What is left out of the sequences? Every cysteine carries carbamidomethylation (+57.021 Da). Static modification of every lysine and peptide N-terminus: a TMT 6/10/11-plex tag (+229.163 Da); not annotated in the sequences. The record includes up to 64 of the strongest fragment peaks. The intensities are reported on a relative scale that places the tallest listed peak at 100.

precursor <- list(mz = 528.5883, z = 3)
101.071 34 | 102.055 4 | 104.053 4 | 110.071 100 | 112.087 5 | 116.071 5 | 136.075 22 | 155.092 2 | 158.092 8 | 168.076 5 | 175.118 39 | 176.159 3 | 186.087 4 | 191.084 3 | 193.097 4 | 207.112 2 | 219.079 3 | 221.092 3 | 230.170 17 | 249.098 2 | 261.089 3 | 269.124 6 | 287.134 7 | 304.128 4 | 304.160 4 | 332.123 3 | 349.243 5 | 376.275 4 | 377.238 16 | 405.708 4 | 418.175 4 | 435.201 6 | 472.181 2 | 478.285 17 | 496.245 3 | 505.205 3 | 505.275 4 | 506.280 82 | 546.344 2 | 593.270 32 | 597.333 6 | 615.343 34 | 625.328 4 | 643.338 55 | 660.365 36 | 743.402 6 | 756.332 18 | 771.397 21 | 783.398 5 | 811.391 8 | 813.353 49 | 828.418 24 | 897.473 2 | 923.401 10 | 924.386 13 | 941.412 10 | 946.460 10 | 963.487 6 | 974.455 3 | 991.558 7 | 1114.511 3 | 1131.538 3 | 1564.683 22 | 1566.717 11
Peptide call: FEHQGYASMER
Confidence: 0.99
Mods: only the fixed ones | Calculated mass: 1582.7401 Da | Mass error: +1.9 ppm | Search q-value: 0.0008 | Measured neutral mass: 1582.743 Da | Residues the ladder does not order: A7-S8
What each peak is: 101.071 immonium Q | 102.055 immonium E | 104.053 immonium M | 110.071 immonium H | 112.087 immonium R-NH3 | 136.075 immonium Y | 158.092 y1-NH3 | 175.118 y1 | 186.087 int(QG) | 191.084 int(SM-CO) | 193.097 int(GY-CO) | 219.079 int(SM) | 221.092 int(GY) | 230.170 cleaved tag | 261.089 int(ME) | 287.134 y2-NH3 | 304.160 y2 | 349.243 a1 | 377.238 b1 | 405.708 b5-H2O²⁺ | 418.175 y3-NH3 | 435.201 y3 | 478.285 a2 | 496.245 b6²⁺ | 505.205 y4-NH3 | 506.280 b2 | 593.270 y5 | 615.343 a3 | 625.328 b3-H2O | 643.338 b3 | 743.402 a4 | 756.332 y6 | 771.397 b4 | 811.391 b5-NH3 | 813.353 y7 | 828.418 b5 | 923.401 y8-H2O | 924.386 y8-NH3 | 941.412 y8 | 974.455 b6-NH3 | 1131.538 b8-H2O

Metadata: Source species: Nematostella vectensis. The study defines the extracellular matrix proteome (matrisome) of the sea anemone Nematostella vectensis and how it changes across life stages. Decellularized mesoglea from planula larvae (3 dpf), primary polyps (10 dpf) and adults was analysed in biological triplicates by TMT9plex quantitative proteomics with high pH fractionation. Experimental condition: material: decellularized mesoglea (extracellular matrix). Protease used: trypsin. What were the spectra measured on? Q Exactive.